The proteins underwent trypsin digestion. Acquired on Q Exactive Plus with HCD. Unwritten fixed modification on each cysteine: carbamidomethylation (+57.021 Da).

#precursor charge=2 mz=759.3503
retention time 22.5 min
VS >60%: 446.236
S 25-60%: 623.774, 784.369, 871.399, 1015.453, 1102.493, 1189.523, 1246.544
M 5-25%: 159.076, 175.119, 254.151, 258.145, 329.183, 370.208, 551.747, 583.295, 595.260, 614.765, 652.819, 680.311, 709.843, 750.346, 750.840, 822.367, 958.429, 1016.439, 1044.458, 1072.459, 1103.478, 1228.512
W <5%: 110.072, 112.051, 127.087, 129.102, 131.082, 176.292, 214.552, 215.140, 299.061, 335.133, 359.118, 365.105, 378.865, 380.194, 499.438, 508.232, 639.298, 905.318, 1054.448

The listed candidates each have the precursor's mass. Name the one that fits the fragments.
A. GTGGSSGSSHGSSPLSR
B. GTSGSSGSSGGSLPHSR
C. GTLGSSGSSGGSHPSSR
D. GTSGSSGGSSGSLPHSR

It's C: GTLGSSGSSGGSHPSSR. b and y ion matches: 3 for A, 3 for B, 18 for C and 3 for D.

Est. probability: 99%
What each peak is:
immonium H 110.072
a2+ 131.082
b2+ 159.076
y1+ 175.119
internal TL 215.140
b3-H2O+ 254.151
internal LGS 258.145
b4+ 329.183
y4+ 446.236
y11++ 508.232
y12++ 551.747
y5+ 583.295
y13++ 595.260
y14-H2O++ 614.765
y14++ 623.774
y15++ 680.311
parent-H2O++ 750.346
parent-NH3++ 750.840
y8+ 784.369
y9+ 871.399
y10+ 958.429
y11+ 1015.453
b13-H2O+ 1054.448
b13+ 1072.459
y12+ 1102.493
y13+ 1189.523
y14-H2O+ 1228.512
y14+ 1246.544